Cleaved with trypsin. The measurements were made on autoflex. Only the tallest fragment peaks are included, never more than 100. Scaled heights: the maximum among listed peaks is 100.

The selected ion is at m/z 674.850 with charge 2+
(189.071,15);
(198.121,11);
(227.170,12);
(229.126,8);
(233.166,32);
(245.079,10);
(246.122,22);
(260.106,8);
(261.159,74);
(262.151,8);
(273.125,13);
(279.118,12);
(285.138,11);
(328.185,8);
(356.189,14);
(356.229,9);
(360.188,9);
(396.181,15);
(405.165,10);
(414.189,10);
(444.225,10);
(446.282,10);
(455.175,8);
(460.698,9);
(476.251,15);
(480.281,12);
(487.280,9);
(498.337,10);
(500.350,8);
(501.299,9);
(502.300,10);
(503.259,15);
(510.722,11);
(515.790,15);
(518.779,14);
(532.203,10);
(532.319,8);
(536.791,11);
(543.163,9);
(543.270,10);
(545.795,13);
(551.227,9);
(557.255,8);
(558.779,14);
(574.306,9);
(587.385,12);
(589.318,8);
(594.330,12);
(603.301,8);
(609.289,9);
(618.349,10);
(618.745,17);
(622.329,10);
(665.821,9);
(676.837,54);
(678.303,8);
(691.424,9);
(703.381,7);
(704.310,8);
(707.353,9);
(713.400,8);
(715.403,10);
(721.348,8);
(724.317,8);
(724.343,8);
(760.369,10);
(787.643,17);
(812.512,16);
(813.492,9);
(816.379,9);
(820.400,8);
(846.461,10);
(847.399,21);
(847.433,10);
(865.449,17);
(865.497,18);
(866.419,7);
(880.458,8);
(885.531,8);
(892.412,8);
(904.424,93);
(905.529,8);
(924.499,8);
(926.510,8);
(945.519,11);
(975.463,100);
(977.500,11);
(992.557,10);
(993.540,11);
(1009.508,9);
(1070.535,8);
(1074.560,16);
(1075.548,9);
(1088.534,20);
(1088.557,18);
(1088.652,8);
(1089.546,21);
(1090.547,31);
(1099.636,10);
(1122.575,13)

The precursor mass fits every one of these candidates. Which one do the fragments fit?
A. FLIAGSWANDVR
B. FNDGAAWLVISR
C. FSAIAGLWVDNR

Option A, FLIAGSWANDVR. In terms of matched b and y ions, the counts are 9 for A, 2 for B and 3 for C.

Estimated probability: 0.99
Peak assignments: 503.259: y4 | 760.369: y6 | 847.399: y7 | 904.424: y8 | 975.463: y9 | 1088.557: y10 | 261.159: b2 | 502.300: b5 | 846.461: b8 | 1070.535: y10-18 | 356.229: b3-18 | 233.166: a2